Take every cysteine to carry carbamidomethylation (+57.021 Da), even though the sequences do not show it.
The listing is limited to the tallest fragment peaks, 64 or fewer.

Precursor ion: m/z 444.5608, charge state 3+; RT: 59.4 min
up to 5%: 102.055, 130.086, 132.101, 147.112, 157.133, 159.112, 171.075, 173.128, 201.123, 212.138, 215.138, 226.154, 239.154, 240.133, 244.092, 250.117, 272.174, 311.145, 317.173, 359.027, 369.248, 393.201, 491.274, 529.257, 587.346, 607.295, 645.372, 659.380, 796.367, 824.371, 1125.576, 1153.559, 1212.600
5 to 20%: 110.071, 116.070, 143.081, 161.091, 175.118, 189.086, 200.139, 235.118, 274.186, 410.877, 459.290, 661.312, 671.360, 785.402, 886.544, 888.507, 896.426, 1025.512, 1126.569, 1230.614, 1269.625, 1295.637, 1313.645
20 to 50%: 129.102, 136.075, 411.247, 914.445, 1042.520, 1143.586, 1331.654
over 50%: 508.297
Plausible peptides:
  TSTKENYPHVR | confident
Mods: none; Mass error: -1.8 ppm; Matched intensity: 63%; Bonds covered: 9 of 10; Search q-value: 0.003; Organism: Mus musculus
Annotated peaks: 175.118 = y1, 274.186 = y2, 411.247 = y3, 508.297 = y4, 671.360 = y5, 785.402 = y6, 393.201 = y6^2+, 914.445 = y7, 1143.586 = y9, 1230.614 = y10, 410.877 = y10^3+, 189.086 = b2, 661.312 = b6, 824.371 = b7, 491.274 = y4-17, 896.426 = y7-18, 1025.512 = y8-17, 1125.576 = y9-18, 1126.569 = y9-17, 1212.600 = y10-18, 607.295 = y10-17^2+, 171.075 = b2-18, 529.257 = b5-18, 161.091 = a2, 235.118 = int. PH, 244.092 = int. EN, 102.055 = immonium E, 110.071 = immonium H, 136.075 = immonium Y

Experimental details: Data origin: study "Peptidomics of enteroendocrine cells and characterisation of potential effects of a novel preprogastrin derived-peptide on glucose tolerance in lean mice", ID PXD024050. This sample is of Mus musculus origin. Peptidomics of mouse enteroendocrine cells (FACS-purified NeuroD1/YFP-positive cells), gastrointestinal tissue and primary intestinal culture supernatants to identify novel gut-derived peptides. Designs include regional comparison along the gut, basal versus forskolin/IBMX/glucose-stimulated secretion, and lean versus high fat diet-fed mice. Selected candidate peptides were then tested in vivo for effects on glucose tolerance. Digestion: none; peptides measured without protease treatment. MS instrument: Q Exactive.